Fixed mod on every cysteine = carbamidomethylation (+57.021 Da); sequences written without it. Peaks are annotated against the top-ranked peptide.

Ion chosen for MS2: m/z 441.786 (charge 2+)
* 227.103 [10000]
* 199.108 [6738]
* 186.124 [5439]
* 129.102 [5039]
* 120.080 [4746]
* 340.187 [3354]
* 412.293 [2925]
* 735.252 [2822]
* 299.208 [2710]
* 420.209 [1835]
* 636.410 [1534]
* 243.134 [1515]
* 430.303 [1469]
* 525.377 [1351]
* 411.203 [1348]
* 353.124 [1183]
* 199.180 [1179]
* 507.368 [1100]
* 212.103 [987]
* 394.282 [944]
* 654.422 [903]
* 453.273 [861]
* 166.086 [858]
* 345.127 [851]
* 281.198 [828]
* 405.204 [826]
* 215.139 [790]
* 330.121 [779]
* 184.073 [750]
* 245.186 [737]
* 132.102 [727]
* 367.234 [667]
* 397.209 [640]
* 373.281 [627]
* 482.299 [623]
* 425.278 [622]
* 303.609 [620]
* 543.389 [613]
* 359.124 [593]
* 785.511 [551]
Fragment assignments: {"227.103": "b(2)", "199.108": "a(2)", "340.187": "b(3)", "412.293": "y(4)-H2O", "299.208": "internal-IGK", "430.303": "y(4)", "453.273": "b(4)", "245.186": "y(2)", "132.102": "y(1)", "367.234": "b(7)-H2O++", "373.281": "y(3)", "425.278": "a(4)", "543.389": "y(5)", "785.511": "y(7)"}
Matches:
* PEIIGKLL (prob. 99%)
Modified residues: none
Molecular formula: C42H75N9O11
Share of listed intensity explained: 45%
Cleavages seen: 7 of 7
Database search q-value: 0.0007
Taxon: Caenorhabditis elegans
Residues the ladder does not order: none

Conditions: Source organism: Caenorhabditis elegans. Experimental condition: strain: syp-4::ha(ie29); gfp::cosa-1(meIs8); genotype: HA-tagged SYP-4, GFP-tagged COSA-1; material: meiotic nuclei from germline; time: young adult (48 hours after L1); medium: peptone-enriched nematode growth medium with E. coli OP50; treatment: bait: anti-HA antibody (SYP-4::HA); extract: anti-HA immunoprecipitation, in-gel digestion. Proteins were digested with chymotrypsin.